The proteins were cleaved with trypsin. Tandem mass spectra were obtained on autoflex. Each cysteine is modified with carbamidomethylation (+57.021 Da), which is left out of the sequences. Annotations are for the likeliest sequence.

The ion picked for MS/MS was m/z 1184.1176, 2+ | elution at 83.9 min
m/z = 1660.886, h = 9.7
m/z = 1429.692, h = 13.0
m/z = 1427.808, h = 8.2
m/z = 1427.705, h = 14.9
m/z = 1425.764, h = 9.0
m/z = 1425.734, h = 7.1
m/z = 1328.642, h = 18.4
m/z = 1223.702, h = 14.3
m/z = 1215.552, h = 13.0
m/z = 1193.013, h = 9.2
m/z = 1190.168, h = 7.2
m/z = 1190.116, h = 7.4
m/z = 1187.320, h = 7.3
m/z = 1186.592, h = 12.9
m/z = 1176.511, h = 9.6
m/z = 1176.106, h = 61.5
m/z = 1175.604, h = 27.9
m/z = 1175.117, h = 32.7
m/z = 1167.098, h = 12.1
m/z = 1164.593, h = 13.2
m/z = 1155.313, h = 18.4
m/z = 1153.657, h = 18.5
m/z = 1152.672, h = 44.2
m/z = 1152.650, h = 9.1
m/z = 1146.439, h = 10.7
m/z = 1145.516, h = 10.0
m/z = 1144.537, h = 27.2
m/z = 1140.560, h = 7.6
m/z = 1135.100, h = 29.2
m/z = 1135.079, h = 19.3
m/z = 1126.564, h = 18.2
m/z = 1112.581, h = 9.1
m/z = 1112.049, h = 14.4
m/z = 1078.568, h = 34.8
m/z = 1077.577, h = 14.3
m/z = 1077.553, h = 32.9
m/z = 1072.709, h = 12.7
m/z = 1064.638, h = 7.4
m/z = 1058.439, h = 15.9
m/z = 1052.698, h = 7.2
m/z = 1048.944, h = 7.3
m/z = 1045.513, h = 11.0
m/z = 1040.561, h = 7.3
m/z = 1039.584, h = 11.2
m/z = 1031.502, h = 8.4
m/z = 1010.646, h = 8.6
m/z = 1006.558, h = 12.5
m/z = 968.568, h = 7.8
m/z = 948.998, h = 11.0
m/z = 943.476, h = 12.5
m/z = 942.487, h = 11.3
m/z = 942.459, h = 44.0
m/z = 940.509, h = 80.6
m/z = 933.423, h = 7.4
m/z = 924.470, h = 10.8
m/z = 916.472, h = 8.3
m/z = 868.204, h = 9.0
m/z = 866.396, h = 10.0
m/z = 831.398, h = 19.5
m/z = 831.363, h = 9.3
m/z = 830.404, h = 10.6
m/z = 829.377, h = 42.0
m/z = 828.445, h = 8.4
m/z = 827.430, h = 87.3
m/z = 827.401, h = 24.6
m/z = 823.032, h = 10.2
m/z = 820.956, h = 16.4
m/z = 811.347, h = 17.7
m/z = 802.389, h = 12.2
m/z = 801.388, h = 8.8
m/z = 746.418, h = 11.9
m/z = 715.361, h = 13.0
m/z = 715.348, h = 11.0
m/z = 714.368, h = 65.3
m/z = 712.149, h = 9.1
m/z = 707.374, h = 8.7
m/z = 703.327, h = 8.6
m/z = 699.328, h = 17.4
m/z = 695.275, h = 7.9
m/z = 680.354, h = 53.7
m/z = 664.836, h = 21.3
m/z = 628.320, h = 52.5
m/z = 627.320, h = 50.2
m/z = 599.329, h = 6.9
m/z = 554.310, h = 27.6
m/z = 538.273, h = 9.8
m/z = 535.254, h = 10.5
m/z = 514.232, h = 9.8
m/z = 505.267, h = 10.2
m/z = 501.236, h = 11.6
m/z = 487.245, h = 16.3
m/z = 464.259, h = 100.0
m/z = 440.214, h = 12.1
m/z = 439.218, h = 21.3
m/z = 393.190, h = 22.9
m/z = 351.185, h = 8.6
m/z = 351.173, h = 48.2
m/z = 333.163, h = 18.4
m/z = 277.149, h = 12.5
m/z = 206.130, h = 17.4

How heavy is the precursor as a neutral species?
The value is 2366.221 Da, the product of (m/z − 1.00728) and 2.

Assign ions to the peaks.
y3 +YEK = 439.218 | y5 +QL = 680.354 | y6 +F = 827.430 | y7 +I = 940.509 | y8 +V = 1039.584 | y9 +L = 1152.672 | y10 +A = 1223.702 | y12 +SD = 1425.764 | y18(2+) = 1077.553 | b3 +VNH = 351.173 | b4 +L = 464.259 | b5 +Y = 627.320 | b6 +S = 714.368 | b7 +D = 829.377 | b8 +L = 942.459 | b10 +SD = 1144.537 | b11 +A = 1215.552 | b12 +L = 1328.642 | b12(2+) = 664.836 | b13 +V = 1427.705 | y16-H2O(2+) = 943.476 | b3-H2O = 333.163 | b8-H2O = 924.470 | a5 = 599.329 | a7 = 801.388 | parent-H2O(2+) = 1175.117 | parent-NH3(2+) = 1175.604 | parent-NH3(2+)+i = 1176.106

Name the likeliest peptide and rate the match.
* VNHLYSDLSDALVIFQLYEK | 99%

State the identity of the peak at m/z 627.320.
Peak m/z 627.320 -> b5: the first 5 residues (VNHLY), charge 1+.

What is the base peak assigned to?
For m/z 464.259, the assignment is b4: the first 4 residues (VNHL), charge 1+.